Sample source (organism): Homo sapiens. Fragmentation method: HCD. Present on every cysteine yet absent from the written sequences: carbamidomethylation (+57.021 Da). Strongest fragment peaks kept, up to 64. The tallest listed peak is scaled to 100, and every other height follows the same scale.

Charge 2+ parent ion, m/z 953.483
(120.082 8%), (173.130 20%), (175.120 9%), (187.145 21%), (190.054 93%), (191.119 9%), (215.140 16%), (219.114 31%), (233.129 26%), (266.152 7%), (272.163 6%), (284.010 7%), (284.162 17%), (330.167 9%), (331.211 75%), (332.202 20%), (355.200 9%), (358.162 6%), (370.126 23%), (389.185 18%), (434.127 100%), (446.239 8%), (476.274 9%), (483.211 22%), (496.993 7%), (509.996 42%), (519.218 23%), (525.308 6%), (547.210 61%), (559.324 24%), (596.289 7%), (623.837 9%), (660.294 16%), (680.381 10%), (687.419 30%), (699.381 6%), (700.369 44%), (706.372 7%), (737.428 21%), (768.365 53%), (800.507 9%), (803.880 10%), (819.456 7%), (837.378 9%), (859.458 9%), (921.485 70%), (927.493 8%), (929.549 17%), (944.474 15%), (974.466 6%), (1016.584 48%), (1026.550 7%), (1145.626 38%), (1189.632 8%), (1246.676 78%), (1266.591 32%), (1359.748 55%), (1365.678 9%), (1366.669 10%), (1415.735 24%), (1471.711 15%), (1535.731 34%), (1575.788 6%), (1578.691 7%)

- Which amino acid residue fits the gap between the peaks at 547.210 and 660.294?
  Here the gap is 113.084, a match for leucine or isoleucine (L/I) with its residue mass of 113.084.

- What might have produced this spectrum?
  1. (ac)-M(ox)EDILTESEIKLDGVR | 0.99

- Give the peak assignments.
  175.12 (y1) | 187.15 (internal LT-CO) | 190.05 (b1) | 215.14 (internal LT) | 330.17 (internal SEI) | 331.21 (y3) | 358.16 (internal EDI) | 370.13 (b3-CH4SO) | 434.13 (b3) | 446.24 (y4) | 483.21 (b4-CH4SO) | 519.22 (a4) | 547.21 (b4) | 559.32 (y5) | 623.84 (y11²⁺) | 660.29 (b5) | 680.38 (y12²⁺) | 687.42 (y6) | 800.51 (y7) | 921.49 (precursor-CH4SO²⁺) | 929.55 (y8) | 944.47 (precursor-H2O²⁺) | 1016.58 (y9) | 1145.63 (y10) | 1246.68 (y11) | 1359.75 (y12)

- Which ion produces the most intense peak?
  At m/z 434.127 the ion is b3, which denotes the first 3 residues (MED), charge 1+.